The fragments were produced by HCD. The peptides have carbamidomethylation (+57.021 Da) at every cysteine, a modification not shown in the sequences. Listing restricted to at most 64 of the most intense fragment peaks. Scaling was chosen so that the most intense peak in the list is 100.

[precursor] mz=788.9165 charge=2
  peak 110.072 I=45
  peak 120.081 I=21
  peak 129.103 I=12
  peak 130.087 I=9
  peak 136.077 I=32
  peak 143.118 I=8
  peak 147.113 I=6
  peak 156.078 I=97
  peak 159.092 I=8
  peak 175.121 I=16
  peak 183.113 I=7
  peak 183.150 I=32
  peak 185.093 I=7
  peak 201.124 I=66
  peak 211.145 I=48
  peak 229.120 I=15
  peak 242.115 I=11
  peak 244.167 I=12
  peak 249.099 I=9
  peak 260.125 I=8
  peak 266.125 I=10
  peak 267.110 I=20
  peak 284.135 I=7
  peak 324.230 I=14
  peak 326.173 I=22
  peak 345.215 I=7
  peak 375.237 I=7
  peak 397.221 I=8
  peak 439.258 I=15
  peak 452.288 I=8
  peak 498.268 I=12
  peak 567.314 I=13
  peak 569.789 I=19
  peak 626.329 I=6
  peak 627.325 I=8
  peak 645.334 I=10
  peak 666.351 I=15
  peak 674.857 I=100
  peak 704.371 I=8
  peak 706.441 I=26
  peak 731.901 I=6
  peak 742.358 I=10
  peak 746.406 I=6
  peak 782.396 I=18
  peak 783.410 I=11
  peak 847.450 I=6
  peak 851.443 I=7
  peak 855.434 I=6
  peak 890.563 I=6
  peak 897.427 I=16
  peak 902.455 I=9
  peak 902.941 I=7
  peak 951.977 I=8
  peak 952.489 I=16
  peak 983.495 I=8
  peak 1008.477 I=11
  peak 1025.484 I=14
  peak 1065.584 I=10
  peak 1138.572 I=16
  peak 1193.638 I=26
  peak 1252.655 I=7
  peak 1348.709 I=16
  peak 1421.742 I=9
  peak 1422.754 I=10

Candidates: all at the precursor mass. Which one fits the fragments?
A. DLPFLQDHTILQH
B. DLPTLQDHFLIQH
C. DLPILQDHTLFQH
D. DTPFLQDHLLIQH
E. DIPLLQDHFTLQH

E, which is DIPLLQDHFTLQH.

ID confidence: 0.99
Peak identities:
110.07 immonium H
120.08 immonium F
156.08 y1
183.15 internal-IP-CO
201.12 a2
211.15 internal-IP
229.12 b2
266.13 y2-H2O
267.11 y2-NH3
284.14 y2
324.23 internal-IPL
326.17 b3
397.22 y3
439.26 b4
452.29 internal-PLLQ
498.27 y4
567.31 internal-PLLQD
569.79 y9^2
626.33 y10^2
627.33 y5-H2O
645.33 y5
666.35 y11-NH3^2
674.86 y11^2
704.37 internal-PLLQDH
782.40 y6
897.43 y7
1025.48 y8
1138.57 y9
1348.71 y11
1421.74 b12
1422.75 b12 13C